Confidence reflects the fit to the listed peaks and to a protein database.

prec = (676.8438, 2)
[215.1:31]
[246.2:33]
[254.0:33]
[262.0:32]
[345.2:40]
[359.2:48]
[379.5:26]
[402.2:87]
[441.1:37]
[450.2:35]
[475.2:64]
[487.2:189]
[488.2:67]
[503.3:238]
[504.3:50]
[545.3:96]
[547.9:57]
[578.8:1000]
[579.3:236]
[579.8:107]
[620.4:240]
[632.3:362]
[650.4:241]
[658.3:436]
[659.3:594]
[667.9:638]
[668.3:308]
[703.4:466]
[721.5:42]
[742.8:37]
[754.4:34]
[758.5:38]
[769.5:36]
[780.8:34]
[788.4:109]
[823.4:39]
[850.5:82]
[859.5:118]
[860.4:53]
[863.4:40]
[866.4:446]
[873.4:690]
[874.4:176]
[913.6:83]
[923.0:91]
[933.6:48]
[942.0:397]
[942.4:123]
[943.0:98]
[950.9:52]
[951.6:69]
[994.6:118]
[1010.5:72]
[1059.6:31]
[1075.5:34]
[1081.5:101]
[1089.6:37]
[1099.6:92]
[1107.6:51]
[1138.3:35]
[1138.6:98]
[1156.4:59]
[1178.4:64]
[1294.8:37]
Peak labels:
ion	m/z
y2	246.2
y3	345.2
y4	402.2
y5	503.3
y6	632.3
y7	703.4
y8	866.4
y9	994.6
y10	1081.5
y11	1138.6
y12^2+	620.4
b2	215.1
b4	359.2
b5	487.2
b6	650.4
b7	721.5
b8	850.5
b9	951.6
b11	1107.6
b3-H2O	254.0
b9-H2O	933.6
b11-H2O	1089.6
precursor-H2O^2+	667.9
b5 M+1	488.2
y5 M+1	504.3
Proposed peptides:
- ITGSQYAETGVAR, 0.99
Modified residues: none
Molecular formula: C57H93N17O21
Bond coverage: 11 of 12
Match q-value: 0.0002
Source protein: Carboxysome shell protein (BAE27_10680, A0A1E7YL28)
Location: 344-356
Organism: Acidithiobacillus caldus
Measured neutral mass: 1351.673 Da
Order not fixed by the main ion series: A12-R13

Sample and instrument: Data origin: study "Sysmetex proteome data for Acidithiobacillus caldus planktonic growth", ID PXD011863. The sample derives from Acidithiobacillus caldus. Part of a biomining project studying planktonic and mineral-attached (biofilm) cells of acidophilic bacteria during chalcopyrite bioleaching, alone or in combinations and inoculation orders. This dataset holds proteomes of planktonic Acidithiobacillus caldus cells. Proteins were cut into peptides with trypsin. Instrument for these spectra: LTQ Orbitrap Elite. Fragments were measured at unit resolution, so match them within 0.5 m/z.